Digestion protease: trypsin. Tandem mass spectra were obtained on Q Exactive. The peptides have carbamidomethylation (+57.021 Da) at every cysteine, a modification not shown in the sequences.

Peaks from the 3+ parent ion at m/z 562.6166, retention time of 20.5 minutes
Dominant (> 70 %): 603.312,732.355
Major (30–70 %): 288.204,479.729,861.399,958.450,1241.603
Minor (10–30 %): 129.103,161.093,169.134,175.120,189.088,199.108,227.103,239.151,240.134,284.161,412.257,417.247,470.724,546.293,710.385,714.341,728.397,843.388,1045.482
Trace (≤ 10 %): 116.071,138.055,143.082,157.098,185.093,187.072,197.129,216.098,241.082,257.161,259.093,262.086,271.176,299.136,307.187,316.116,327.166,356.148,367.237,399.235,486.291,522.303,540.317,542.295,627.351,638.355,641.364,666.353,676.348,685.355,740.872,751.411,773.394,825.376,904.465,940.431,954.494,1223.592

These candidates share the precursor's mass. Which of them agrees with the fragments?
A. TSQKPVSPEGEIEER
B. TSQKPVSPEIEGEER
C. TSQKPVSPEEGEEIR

Candidate C: TSQKPVSPEEGEEIR.

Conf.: high, 99%
Peak assignments:
157.098 internal SP-CO
161.093 a2
169.134 internal PV-CO
175.120 y1
185.093 internal SP
187.072 internal EG
189.088 b2
197.129 internal PV
199.108 internal PE-CO
216.098 internal SQ
227.103 internal PE
241.082 internal EE-H2O
257.161 internal QK
259.093 internal EE
271.176 y2-NH3
284.161 internal PVS
288.204 y2
299.136 b3-H2O
316.116 internal EEG
356.148 internal PEE
399.235 y3-H2O
412.257 internal KPVS
417.247 y3
470.724 y8-H2O^2
479.729 y8^2
542.295 b5
546.293 y4
603.312 y5
641.364 b6
676.348 y12-H2O^2
685.355 y12^2
710.385 b7-H2O
714.341 y6-H2O
728.397 b7
732.355 y6
740.872 y13-NH3^2
843.388 y7-H2O
861.399 y7
954.494 b9
958.450 y8
1045.482 y9
1223.592 y11-H2O
1241.603 y11